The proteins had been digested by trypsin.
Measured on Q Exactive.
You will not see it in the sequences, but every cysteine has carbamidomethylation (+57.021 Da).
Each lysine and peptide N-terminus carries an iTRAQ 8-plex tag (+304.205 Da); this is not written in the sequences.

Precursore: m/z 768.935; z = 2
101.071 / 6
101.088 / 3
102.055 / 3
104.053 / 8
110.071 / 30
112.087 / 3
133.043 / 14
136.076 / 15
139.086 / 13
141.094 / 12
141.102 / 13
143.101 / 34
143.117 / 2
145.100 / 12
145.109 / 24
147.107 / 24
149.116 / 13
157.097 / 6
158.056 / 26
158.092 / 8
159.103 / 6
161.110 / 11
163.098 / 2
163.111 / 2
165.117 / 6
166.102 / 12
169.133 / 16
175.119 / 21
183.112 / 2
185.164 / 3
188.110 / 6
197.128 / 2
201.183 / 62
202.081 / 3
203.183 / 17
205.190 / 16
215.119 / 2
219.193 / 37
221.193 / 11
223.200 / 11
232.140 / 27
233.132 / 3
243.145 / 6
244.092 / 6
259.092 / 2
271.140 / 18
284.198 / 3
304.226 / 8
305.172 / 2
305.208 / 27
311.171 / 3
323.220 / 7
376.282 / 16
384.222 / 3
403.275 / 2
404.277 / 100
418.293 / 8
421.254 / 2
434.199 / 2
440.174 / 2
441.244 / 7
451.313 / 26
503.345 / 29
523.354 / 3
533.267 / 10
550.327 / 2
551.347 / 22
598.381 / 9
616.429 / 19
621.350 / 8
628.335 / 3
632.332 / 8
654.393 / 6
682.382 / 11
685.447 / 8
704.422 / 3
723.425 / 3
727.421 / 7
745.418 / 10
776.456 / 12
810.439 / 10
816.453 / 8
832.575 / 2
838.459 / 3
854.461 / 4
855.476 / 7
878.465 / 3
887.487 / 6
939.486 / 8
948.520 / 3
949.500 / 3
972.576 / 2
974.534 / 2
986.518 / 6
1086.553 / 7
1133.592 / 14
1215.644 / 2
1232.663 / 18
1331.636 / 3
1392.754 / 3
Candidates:
- VFMQEFK | 99%
Theoretical neutral mass: 1535.8631 Da
Explained intensity: 27%
Identified fragments: [(451.313, "y1"), (598.381, "y2"), (727.421, "y3"), (855.476, "y4"), (986.518, "y5"), (1133.592, "y6"), (404.277, "b1"), (551.347, "b2"), (682.382, "b3"), (810.439, "b4"), (939.486, "b5"), (1086.553, "b6"), (838.459, "y4-NH3"), (376.282, "a1"), (523.354, "a2"), (654.393, "a3"), (101.071, "immonium Q"), (102.055, "immonium E"), (104.053, "immonium M"), (305.208, "intact tag")]